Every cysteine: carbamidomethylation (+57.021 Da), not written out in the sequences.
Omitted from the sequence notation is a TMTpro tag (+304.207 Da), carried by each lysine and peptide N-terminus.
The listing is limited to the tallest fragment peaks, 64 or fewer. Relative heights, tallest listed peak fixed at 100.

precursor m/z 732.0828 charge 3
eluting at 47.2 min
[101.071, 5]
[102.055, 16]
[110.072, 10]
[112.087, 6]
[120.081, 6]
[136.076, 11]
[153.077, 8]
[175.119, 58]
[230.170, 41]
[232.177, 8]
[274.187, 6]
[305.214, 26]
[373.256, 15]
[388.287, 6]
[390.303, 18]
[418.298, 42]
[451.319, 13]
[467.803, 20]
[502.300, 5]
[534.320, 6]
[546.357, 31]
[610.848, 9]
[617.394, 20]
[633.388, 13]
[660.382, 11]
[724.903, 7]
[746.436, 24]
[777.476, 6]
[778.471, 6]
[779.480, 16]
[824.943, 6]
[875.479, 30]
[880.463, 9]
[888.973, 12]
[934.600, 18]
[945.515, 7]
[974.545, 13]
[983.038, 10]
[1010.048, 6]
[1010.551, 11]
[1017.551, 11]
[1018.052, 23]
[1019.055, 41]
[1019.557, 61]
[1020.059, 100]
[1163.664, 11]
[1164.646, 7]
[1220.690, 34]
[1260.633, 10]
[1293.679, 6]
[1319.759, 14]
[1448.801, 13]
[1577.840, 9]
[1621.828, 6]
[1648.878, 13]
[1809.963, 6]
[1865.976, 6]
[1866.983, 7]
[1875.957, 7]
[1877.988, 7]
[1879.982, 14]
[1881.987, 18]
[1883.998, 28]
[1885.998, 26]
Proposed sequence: LQAEEVGGGDKEVVR
Posterior probability: 99%
Mods: only the fixed ones; Formula: C82[13C]14H162N22[15N]4O31; Calculated mass: 2193.2250 Da; Precursor mass error: +0.7 ppm; Share of listed intensity explained: 48%; Protein match: Magnesium protoporphyrin IX methyltransferase, chloroplastic (CHLM, Q9SW18); Location: 80-94; Species: Arabidopsis thaliana; Order not shown by the fragments: G8-D10
Explained peaks: 175.119 = y1; 418.298 = b1; 1220.690 = y9; 546.357 = b2; 875.479 = b5; 305.214 = tag ion; 746.436 = b4; 467.803 = y5(2+); 617.394 = b3; 390.303 = a1; 934.600 = y5; 102.055 = immonium E; 373.256 = y3; 1319.759 = y10; 1648.878 = y13; 1448.801 = y11; 974.545 = b6; 888.973 = y14(2+); 1163.664 = y8; 660.382 = y10(2+); 1260.633 = b10; 1577.840 = y12; 610.848 = y9(2+); 880.463 = y14-NH3(2+); 724.903 = y11(2+); 824.943 = y13(2+); 112.087 = immonium R-NH3; 274.187 = y2; 101.071 = immonium Q; 502.300 = y4

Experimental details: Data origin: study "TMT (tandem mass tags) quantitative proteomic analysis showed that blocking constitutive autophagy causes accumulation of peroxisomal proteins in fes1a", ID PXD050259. Sampled organism(s): Arabidopsis thaliana. Experimental condition: material: seedlings; medium: MS solid medium. Protease: trypsin. MS2 spectra: HCD, acquired on Q Exactive HF.